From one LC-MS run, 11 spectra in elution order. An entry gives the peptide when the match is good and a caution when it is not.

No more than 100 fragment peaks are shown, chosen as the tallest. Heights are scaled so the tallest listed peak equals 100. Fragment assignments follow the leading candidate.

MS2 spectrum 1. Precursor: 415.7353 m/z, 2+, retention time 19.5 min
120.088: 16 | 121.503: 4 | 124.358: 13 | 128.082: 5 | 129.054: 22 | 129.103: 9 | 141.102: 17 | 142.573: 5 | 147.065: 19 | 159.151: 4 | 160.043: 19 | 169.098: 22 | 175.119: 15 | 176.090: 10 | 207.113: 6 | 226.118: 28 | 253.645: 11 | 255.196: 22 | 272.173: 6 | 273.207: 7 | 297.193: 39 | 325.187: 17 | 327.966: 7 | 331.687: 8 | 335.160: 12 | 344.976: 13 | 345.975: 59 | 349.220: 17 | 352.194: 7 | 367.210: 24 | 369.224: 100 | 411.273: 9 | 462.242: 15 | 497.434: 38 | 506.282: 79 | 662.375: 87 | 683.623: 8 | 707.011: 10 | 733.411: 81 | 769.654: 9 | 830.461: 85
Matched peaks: 175.12 -> y1 +R, 272.17 -> y2 +P, 369.22 -> y3 +P, 506.28 -> y4 +H, 253.65 -> y4++, 662.38 -> y6 +GV, 331.69 -> y6++, 733.41 -> y7 +A, 367.21 -> y7++, 169.10 -> b2 +PA, 226.12 -> b3 +G, 325.19 -> b4 +V, 462.24 -> b5 +H, 352.19 -> y3-NH3, 141.10 -> a2, 297.19 -> a4, 830.46 -> prec
Suggested sequence: PAGVHPPR
P(correct): 98%
Monoisotopic mass: 829.4559 Da
Protein's organism: Homo sapiens

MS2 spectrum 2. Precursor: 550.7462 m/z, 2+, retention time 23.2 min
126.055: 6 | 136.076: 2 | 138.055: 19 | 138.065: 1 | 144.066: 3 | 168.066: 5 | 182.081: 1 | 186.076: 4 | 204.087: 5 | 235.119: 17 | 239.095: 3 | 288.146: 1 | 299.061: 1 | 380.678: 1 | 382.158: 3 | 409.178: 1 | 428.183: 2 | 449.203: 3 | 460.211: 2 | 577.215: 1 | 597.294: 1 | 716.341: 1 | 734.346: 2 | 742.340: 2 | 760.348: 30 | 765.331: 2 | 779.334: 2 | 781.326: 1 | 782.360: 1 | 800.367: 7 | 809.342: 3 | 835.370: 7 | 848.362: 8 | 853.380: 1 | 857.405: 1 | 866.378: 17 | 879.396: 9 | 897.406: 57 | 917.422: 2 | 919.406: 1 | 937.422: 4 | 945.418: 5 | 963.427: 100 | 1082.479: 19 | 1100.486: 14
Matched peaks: 182.08 -> y1 +Y, 809.34 -> y7, 866.38 -> y8 +G, 963.43 -> y9 +P, 235.12 -> b2 +HP, 919.41 -> b9, 460.21 -> b9++, 848.36 -> y8-H2O, 945.42 -> y9-H2O, 1100.49 -> prec, 136.08 -> imm(Y)
Suggested sequence: HPGVQNDGNY
P(correct): 50%
Close rivals: another sequence or form, 50%

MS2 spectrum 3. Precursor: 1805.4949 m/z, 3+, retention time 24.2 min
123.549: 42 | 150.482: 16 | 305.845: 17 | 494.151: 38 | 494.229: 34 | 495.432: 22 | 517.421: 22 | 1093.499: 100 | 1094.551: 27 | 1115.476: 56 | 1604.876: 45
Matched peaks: no assignments
Suggested sequence: none found

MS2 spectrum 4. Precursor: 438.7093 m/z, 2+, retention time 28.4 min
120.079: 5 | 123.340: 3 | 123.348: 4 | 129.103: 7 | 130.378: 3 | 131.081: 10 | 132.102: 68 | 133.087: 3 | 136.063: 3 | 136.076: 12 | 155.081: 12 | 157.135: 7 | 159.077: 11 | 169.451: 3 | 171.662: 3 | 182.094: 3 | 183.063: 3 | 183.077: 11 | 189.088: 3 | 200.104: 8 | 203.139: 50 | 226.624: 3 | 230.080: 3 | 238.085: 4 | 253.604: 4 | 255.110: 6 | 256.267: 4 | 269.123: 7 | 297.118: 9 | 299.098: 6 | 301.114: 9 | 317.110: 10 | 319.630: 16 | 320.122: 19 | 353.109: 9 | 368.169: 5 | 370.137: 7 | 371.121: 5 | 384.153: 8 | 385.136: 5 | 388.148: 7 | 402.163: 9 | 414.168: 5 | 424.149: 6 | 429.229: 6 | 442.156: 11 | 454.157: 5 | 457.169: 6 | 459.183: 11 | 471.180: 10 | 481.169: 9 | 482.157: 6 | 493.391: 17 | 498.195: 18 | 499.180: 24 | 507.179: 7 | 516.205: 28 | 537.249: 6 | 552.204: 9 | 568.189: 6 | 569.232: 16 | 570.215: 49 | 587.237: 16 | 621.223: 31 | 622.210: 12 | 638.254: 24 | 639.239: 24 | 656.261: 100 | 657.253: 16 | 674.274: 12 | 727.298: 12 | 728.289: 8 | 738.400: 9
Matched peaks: 132.10 -> y1 +L, 203.14 -> y2 +A, 200.10 -> b2 +QA, 402.16 -> b4 +SD, 516.21 -> b5 +N, 587.24 -> b6 +A, 674.27 -> b7 +S, 182.09 -> b2-H2O, 183.08 -> b2-NH3, 269.12 -> b3-H2O, 384.15 -> b4-H2O, 385.14 -> b4-NH3, 498.20 -> b5-H2O, 499.18 -> b5-NH3, 569.23 -> b6-H2O, 570.22 -> b6-NH3, 656.26 -> b7-H2O, 657.25 -> b7-NH3, 727.30 -> b8-H2O, 728.29 -> b8-NH3, 131.08 -> AS-CO internal, 159.08 -> AS internal, 299.10 -> SDN-H2O internal, 301.11 -> DNA internal, 317.11 -> SDN internal, 388.15 -> ASDN internal
Suggested sequence: QASDNASAL
P(correct): 95%
Monoisotopic mass: 875.3985 Da
Protein's organism: Homo sapiens

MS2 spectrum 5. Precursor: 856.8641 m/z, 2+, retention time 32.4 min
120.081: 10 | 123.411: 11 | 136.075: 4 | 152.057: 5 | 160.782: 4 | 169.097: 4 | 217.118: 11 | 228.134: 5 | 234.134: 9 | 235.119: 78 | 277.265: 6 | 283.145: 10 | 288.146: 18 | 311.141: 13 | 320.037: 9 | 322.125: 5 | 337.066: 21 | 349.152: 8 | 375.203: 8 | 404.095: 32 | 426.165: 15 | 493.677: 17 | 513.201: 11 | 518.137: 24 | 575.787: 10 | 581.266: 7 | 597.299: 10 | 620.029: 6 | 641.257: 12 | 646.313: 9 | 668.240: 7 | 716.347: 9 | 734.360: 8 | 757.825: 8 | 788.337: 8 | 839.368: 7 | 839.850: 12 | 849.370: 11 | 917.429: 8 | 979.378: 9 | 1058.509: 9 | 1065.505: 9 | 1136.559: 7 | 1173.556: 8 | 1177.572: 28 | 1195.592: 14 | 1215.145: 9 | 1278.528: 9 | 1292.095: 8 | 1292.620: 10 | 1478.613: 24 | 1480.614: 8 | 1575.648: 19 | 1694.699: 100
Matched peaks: no assignments
Suggested sequence: unidentified

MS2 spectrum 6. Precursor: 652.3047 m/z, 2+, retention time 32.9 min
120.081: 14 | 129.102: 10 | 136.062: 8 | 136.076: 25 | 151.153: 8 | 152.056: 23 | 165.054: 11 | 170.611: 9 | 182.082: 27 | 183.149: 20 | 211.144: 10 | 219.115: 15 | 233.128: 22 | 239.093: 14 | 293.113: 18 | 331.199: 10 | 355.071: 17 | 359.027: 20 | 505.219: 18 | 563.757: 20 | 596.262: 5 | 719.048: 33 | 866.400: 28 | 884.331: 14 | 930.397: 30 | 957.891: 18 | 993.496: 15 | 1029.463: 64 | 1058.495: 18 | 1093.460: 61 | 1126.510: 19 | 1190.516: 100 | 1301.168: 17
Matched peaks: 182.08 -> y1 +Y, 930.40 -> y8, 1093.46 -> y9 +Y, 1190.52 -> y10 +P, 211.14 -> b2 +LP, 293.11 -> y2-H2O, 866.40 -> y8-CH4SO, 1029.46 -> y9-CH4SO, 1126.51 -> y10-CH4SO, 183.15 -> a2, 136.08 -> imm(Y)
Suggested sequence: LPYGM(ox)RTSAEY
P(correct): 98%
Monoisotopic mass: 1302.5914 Da
Protein's organism: Homo sapiens

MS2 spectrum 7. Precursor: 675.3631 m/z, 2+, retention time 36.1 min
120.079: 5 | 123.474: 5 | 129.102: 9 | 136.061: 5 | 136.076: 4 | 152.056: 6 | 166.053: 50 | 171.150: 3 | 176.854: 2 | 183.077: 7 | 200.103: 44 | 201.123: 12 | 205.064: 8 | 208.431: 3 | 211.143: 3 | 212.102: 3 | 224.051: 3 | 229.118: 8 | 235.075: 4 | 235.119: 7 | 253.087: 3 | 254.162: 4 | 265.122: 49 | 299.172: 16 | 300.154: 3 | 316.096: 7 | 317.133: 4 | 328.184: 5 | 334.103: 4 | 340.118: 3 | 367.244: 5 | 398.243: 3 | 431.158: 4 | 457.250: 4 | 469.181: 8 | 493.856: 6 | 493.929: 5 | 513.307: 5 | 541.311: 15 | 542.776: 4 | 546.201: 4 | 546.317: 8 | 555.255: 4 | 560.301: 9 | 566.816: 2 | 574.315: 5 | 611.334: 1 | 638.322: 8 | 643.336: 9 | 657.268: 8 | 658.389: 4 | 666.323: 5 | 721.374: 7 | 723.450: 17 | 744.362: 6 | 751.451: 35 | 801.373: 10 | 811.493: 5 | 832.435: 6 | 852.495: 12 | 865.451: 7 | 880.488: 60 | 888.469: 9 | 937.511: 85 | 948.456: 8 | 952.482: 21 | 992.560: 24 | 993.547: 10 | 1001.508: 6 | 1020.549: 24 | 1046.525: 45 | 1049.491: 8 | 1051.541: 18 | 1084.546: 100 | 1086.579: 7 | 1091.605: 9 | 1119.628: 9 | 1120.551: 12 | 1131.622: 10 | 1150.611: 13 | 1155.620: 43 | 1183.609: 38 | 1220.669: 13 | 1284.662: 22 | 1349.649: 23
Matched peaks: 253.09 -> y2 +M(ox)S, 340.12 -> y3 +S, 638.32 -> y6 +KGI, 865.45 -> y8 +NL, 952.48 -> y9 +S, 1051.54 -> y10 +V, 1150.61 -> y11 +V, 200.10 -> b2 +AQ, 299.17 -> b3 +V, 398.24 -> b4 +V, 235.08 -> y2-H2O, 566.82 -> y11-H2O++, 183.08 -> b2-NH3, 880.49 -> b9-NH3
Suggested sequence: AQVVSNLKGISM(ox)S
P(correct): 95%
Monoisotopic mass: 1348.7021 Da
Protein's organism: Homo sapiens

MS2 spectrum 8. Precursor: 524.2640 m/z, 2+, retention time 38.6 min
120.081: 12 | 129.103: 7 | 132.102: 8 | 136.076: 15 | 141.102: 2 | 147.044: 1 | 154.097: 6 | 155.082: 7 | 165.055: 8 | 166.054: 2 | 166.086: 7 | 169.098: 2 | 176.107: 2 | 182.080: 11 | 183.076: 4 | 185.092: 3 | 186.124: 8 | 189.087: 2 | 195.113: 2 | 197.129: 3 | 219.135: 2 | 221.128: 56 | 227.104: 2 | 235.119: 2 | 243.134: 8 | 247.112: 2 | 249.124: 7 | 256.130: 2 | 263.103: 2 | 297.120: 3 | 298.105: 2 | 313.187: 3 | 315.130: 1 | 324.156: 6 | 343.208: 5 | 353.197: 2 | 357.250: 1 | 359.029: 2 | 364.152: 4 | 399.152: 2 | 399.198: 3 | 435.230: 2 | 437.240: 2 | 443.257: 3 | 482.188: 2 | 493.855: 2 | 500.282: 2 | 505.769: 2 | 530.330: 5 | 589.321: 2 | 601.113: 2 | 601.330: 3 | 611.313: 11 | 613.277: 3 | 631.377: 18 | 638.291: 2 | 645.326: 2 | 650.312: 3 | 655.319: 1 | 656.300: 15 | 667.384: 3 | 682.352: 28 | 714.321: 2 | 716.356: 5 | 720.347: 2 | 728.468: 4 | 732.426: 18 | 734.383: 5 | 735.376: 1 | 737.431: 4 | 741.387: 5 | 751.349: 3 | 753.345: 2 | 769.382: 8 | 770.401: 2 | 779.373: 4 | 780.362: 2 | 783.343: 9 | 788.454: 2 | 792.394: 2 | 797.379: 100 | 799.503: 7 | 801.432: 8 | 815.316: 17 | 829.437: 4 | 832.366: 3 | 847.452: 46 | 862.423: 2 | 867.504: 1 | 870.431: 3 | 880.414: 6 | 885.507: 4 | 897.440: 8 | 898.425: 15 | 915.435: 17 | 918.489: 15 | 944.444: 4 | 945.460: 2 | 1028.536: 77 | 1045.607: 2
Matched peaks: no assignments
Suggested sequence: unassigned

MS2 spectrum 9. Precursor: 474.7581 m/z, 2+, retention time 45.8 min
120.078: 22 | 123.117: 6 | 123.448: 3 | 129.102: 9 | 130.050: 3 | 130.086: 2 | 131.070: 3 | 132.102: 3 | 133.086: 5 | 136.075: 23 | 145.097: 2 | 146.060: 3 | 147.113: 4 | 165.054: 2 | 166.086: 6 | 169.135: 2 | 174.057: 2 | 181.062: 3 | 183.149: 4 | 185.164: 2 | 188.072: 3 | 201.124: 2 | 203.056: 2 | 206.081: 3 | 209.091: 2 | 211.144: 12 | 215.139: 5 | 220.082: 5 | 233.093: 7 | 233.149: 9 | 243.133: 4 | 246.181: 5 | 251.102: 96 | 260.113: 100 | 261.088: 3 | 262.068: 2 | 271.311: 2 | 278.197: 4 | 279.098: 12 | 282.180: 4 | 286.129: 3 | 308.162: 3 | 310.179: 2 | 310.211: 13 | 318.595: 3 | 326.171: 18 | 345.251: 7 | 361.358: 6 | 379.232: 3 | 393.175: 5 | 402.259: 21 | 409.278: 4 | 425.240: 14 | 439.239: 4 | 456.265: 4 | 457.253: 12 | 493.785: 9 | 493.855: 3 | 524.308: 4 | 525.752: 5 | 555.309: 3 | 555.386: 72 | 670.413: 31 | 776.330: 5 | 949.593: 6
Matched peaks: 147.11 -> y1 +K, 246.18 -> y2 +V, 345.25 -> y3 +V, 555.39 -> y5 +PL, 278.20 -> y5++, 670.41 -> y6 +D, 279.10 -> b2 +DY, 129.10 -> y1-H2O, 130.09 -> y1-NH3, 261.09 -> b2-H2O, 251.10 -> a2, 310.21 -> PLV internal, 326.17 -> DPL internal, 409.28 -> PLVV internal, 425.24 -> DPLV internal, 136.08 -> imm(Y)
Suggested sequence: DYDPLVVK
P(correct): 90%
Monoisotopic mass: 947.4964 Da
Protein's organism: Homo sapiens

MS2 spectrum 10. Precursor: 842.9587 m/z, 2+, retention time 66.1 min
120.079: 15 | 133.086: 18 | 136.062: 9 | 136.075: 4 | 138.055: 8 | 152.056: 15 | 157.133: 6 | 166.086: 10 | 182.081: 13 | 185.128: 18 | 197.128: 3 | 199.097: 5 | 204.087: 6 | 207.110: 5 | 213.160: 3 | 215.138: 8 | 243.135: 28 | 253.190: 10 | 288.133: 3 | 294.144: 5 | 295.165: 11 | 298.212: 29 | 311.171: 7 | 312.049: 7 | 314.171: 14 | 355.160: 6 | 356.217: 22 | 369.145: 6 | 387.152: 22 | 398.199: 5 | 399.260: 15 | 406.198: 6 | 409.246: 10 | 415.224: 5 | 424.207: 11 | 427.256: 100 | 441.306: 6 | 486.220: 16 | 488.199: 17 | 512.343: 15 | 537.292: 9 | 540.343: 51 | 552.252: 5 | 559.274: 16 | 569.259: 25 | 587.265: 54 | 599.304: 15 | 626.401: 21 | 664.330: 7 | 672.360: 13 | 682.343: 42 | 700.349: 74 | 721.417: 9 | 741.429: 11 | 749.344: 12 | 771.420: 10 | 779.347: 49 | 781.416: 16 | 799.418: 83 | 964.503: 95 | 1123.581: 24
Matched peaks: no assignments
Suggested sequence: not identified

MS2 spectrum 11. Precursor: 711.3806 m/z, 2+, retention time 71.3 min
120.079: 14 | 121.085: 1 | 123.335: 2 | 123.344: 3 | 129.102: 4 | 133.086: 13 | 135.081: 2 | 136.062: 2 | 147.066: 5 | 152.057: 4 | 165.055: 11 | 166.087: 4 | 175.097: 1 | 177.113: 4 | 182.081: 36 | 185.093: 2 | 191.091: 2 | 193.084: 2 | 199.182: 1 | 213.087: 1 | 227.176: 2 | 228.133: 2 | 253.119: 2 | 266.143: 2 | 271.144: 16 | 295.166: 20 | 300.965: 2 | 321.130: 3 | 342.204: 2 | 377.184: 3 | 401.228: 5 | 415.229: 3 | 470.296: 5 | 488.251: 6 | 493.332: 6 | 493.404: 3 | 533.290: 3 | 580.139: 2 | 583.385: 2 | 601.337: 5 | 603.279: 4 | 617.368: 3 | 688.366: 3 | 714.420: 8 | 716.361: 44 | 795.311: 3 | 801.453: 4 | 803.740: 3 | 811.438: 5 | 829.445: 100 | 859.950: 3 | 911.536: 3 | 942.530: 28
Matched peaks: no assignments
Suggested sequence: not identified

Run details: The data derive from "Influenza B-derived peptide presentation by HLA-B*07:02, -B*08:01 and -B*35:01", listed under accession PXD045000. Derived from Homo sapiens. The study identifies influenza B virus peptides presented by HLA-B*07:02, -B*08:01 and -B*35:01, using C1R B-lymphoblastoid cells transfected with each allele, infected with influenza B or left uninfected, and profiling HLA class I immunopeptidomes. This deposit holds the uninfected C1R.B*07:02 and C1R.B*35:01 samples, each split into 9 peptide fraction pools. Experimental condition: strain: C1R.B*35:01; material: B-lymphoblastoid cells; genotype: transfected with HLA-B*35:01; treatment: uninfected; extract: HLA class I peptides immunopurified with W6/32 antibody; fraction: pool 6. The peptides were measured without protease digestion. The measurements were made on Q Exactive.